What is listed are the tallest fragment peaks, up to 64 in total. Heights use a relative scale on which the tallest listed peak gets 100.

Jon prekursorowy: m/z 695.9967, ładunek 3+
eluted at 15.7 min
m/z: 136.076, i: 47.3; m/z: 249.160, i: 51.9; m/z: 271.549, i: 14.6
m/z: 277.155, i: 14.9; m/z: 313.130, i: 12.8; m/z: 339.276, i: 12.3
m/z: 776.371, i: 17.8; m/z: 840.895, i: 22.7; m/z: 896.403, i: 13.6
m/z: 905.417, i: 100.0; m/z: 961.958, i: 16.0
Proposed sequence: YIEESIEEKDREENFR
Confidence: fairly high
Mods: none
Precursor error: +1.5 ppm
Matched intensity: 88%
Backbone bonds with an ion: 4 of 15
From protein: V-type ATP synthase subunit D (atpD, A0A4P9C7C2)
Protein positions: 183-198
Assignments: y12 2+ at 776.37, y13 2+ at 840.90, y14 2+ at 905.42, y15 2+ at 961.96, b2 at 277.16, y14-H2O 2+ at 896.40, a2 at 249.16, immonium Y at 136.08

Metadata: Biological source: Eubacterium maltosivorans. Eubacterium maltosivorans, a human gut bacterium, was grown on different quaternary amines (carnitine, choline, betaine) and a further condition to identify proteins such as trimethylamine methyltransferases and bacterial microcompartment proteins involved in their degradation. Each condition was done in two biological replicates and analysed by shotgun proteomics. Cell pellets were sonicated, reduced (DTT), denatured (urea), alkylated (acrylamide), cleaned up by PAC on speedbeads, trypsin-digested overnight; peptides analysed by nanoLC-MS/MS on an Orbitrap Exploris 480. The protease here was trypsin. Fragmentation by HCD; spectra measured on Orbitrap Exploris 480.